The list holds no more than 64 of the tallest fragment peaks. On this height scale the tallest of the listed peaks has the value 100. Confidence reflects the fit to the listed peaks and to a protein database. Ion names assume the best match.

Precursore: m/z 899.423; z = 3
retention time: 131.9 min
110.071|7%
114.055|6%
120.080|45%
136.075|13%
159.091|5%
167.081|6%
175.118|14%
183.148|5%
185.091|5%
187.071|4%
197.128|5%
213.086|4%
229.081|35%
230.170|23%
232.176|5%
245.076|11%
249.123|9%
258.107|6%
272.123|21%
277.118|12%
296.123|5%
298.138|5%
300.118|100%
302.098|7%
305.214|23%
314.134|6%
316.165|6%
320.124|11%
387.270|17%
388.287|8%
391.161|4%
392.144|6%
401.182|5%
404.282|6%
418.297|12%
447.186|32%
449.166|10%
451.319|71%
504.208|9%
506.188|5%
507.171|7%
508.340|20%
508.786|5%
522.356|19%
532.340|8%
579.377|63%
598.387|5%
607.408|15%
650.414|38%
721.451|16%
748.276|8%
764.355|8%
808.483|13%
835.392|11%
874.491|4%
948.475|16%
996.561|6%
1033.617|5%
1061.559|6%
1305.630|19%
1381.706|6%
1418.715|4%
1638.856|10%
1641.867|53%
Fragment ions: {"451.319": "y1", "522.356": "y2", "579.377": "y3", "650.414": "y4", "721.451": "y5", "808.483": "y6", "996.561": "y8", "114.055": "b1", "229.081": "b2", "300.118": "b3", "447.186": "b4", "504.208": "b5", "748.276": "b7", "272.123": "a3", "187.071": "internal DA", "245.076": "internal DE", "249.123": "internal FE-28", "277.118": "internal FE", "302.098": "internal GDE", "320.124": "internal FGD", "391.161": "internal DAFG", "392.144": "internal FED", "449.166": "internal FGDE", "507.171": "internal FEDD", "120.080": "F immonium", "305.214": "cleaved tag"}
Match: [Acetyl]-ADAFGDELFSVFEDDSTSAAGAK[TMTpro] (very strong, 99%)
Molecular formula: C112[13C]7H175N25[15N]2O44 | Calculated mass: 2695.2462 Da | Share of listed intensity explained: 62% | Cleavages seen: 13 of 22 | Measured neutral mass: 2695.247 Da

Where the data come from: Derived from Mus musculus. Sample conditions: material: chondrocytes; extract: total protein (unenriched); fraction: 02. The protease here was trypsin. Data acquired on Orbitrap Fusion Lumos.